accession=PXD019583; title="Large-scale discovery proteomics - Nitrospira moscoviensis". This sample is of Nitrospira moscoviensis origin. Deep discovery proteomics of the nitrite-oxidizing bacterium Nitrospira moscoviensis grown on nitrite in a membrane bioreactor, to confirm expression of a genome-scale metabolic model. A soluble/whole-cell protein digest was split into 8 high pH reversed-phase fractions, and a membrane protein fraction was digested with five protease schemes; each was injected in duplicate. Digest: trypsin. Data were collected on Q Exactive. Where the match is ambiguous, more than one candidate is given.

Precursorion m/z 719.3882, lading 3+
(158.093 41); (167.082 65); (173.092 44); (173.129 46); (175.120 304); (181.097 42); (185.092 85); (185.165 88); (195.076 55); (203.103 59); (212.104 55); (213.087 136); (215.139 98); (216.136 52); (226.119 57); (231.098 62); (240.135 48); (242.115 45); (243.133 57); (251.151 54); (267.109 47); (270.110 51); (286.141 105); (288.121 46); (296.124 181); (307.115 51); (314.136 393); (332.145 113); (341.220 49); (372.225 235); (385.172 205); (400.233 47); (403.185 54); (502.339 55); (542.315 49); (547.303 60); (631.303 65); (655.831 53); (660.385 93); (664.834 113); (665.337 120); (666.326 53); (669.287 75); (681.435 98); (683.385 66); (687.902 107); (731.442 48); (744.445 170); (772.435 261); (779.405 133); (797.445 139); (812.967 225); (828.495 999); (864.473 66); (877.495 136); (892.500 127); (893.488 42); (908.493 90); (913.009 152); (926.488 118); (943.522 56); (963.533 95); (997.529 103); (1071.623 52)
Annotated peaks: 828.495 -> y7 | 314.136 -> b3-H2O | 175.120 -> y1 | 372.225 -> y3-NH3 | 812.967 -> y13^2+ | 385.172 -> b4-H2O | 744.445 -> y12^2+ | 913.009 -> y15^2+ | 213.087 -> b2-H2O | 877.495 -> y14^2+ | 665.337 -> b11^2+ M+1 | 926.488 -> y8-NH3 | 332.145 -> b3 | 664.834 -> b11^2+ | 687.902 -> y11^2+ | 215.139 -> int(LT) | 963.533 -> y16^2+ | 669.287 -> b6 | 231.098 -> b2 | 547.303 -> int(FRKD) | 203.103 -> a2 | 943.522 -> y8 | 502.339 -> y4 | 403.185 -> b4 | 251.151 -> int(HL) | 655.831 -> b11-H2O^2+ | 1071.623 -> y9 | 731.442 -> y6 | 267.109 -> int(EH) | 400.233 -> int(RKD) | 173.092 -> int(TA) | 158.093 -> y1-NH3
Peptide: (+27.99)-TTTAEHLFRKDPTQLLTR
Chance of being right: 90%
Other possibilities: none
Mods: formylation on the N-terminus | Molecular formula: C94H154N28O30 | Theoretical neutral mass: 2155.1386 Da | Share of listed intensity explained: 64% | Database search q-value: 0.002 | From protein: Large ribosomal subunit protein uL13 (rplM, A0A0K2GC42)